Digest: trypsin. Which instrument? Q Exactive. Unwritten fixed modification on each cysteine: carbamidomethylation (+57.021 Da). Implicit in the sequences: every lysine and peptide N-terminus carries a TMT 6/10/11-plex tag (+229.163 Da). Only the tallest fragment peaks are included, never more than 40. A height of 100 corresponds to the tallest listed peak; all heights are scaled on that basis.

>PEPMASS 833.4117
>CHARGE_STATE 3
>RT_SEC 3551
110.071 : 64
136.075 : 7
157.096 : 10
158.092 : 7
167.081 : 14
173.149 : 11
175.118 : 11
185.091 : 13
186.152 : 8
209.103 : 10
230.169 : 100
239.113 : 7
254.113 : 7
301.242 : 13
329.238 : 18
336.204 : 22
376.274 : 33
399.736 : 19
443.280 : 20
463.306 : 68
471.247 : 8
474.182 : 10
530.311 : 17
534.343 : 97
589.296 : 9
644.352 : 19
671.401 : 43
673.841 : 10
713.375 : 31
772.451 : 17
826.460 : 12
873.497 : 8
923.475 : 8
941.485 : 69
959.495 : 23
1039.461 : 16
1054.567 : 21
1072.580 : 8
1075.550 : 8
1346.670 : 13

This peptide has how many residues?
Residues: 19.

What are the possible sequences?
VNSNS(ph)LDLPSSSDTTHASK
ID confidence: firm
Other candidates: none

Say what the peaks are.
230.17 tag ion
534.34 y3
941.49 b7-98
463.31 y2
110.07 Imm-H
671.40 y4
376.27 y1
713.38 b5-98
336.20 y4^2
1054.57 b8-98
443.28 b2
644.35 b4
329.24 b1
530.31 b3
772.45 y5
1039.46 b7
167.08 int. PS-18
1346.67 y11
185.09 int. PS
301.24 a1
826.46 b6-98
209.10 int. HA
157.10 int. PS-28
673.84 y11^2
474.18 int. PSSSD
873.50 y6
1075.55 y8
239.11 int. TH

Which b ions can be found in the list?
b1, b2, b3, b4 and b7.

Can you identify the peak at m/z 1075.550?
At m/z 1075.550: y8, corresponding to the last 8 residues (SDTTHASK), charge 1+.

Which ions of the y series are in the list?
y1, y2, y3, y4, y5, y6, y8 and y11.